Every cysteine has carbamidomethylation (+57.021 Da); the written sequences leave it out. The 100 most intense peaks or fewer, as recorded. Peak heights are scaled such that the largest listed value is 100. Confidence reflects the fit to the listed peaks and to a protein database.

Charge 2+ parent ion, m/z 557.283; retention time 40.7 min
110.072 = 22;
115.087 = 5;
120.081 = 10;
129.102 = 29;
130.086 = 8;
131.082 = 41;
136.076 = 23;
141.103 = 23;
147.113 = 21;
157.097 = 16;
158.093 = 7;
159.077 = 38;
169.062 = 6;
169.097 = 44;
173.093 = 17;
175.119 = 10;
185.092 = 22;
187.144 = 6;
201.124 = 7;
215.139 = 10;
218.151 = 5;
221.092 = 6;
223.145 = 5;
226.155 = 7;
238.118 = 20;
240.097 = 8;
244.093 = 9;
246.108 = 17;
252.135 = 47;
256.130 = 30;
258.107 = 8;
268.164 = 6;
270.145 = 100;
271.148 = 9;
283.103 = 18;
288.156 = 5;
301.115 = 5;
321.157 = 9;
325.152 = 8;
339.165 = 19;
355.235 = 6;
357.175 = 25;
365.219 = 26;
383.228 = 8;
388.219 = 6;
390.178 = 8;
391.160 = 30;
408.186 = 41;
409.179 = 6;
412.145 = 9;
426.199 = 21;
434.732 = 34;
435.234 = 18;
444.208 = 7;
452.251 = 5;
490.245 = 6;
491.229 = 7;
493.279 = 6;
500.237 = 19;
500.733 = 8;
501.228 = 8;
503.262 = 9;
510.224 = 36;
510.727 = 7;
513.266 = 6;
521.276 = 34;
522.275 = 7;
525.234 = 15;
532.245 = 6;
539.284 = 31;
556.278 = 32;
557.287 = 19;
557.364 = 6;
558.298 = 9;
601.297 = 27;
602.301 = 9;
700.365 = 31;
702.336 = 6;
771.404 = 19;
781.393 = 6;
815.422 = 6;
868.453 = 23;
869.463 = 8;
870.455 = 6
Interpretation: SASPAVGYYAK (confidence 99%)
Molecular formula: C51H76N12O16 | Calculated mass: 1112.5502 Da | Explained intensity: 31% | Cleavages seen: 7 of 10 | Observed mass: 1112.551 Da | Stretches of unproven order: S1-A2, G7-Y9
Fragment matches:
mz,ion
131.082,a2
159.077,b2
434.732,y8++
700.365,y6
256.130,int(ASP)
129.102,y1-H2O
601.297,y5
136.076,Imm-Y
868.453,y8
147.113,y1
238.118,int(ASP-H2O)
771.404,y7
435.234,y8++ 13C
246.108,b3
602.301,y5 13C
130.086,y1-NH3
869.463,y8 13C
325.152,b4-H2O
201.124,y2-NH3
268.164,int(PAV)
513.266,b6
218.151,y2

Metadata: For digestion, trypsin was used. The instrument was Q Exactive HF, and the fragmentation method was HCD.